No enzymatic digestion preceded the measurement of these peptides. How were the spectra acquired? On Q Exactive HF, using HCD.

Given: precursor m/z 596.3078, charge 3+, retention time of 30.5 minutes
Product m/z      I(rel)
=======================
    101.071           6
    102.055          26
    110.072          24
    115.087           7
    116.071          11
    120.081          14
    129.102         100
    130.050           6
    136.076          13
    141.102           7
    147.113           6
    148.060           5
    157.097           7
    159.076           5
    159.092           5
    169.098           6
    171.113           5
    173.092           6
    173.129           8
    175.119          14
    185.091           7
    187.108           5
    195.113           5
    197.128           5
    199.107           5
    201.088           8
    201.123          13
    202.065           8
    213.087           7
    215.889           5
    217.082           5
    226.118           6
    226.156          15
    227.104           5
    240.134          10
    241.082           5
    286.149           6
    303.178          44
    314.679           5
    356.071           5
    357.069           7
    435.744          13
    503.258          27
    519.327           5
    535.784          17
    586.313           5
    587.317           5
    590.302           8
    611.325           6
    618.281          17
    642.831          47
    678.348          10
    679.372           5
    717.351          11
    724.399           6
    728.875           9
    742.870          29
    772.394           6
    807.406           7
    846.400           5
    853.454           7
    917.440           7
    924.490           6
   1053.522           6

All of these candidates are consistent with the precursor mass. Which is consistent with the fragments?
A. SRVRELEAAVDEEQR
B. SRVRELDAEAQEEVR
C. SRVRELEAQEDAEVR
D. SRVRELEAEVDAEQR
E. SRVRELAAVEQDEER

D, sequence SRVRELEAEVDAEQR.

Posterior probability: 99%
Fragment annotation:
mz,ion
101.071,immonium Q
102.055,immonium E
173.092,internal-EA-CO
175.119,y1+
201.088,internal-EA
286.149,y2-NH3+
303.178,y2+
314.679,b5++
435.744,b7++
503.258,y4+
535.784,b9++
590.302,prec-H2O+++
611.325,b5-NH3+
618.281,y5+
642.831,b11++
678.348,b12++
717.351,y6+
742.870,b13++
772.394,y13++
846.400,y7+
853.454,b7-NH3+
917.440,y8+
924.490,b8-NH3+
1053.522,b9-NH3+